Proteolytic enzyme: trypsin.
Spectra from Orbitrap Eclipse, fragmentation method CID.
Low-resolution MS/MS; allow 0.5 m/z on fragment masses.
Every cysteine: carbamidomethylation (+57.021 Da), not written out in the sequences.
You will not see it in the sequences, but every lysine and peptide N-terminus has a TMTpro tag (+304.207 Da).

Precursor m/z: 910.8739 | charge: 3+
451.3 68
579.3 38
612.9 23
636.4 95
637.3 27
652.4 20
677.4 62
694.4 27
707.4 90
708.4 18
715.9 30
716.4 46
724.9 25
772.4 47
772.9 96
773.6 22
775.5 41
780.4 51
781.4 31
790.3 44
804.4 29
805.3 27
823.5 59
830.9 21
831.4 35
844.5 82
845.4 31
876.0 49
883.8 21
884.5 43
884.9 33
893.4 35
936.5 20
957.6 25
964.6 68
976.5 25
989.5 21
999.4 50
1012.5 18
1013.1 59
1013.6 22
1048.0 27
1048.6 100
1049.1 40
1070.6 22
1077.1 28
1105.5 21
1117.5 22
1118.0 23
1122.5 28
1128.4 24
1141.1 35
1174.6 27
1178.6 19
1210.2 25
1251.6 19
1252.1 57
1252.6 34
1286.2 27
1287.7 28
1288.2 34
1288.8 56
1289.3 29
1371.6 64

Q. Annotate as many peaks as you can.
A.
m/z 1048.6: b17++
m/z 636.4: y4
m/z 707.4: y5
m/z 844.5: y6
m/z 451.3: y1
m/z 1013.1: b16++
m/z 780.4: b5
m/z 772.4: b12-H2O++
m/z 579.3: y3
m/z 831.4: b13++
m/z 1141.1: b20++
m/z 845.4: y6 isotope
m/z 715.9: b11-H2O++
m/z 1077.1: b18++
m/z 637.3: y4 isotope
m/z 976.5: b7
m/z 724.9: b11++
m/z 957.6: y7
m/z 1070.6: y8
m/z 1105.5: b8
m/z 652.4: b3
m/z 1178.6: y20++
m/z 708.4: y5 isotope

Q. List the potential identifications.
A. AYLGAPVEEITLVLLHAGGAK, very high, 99%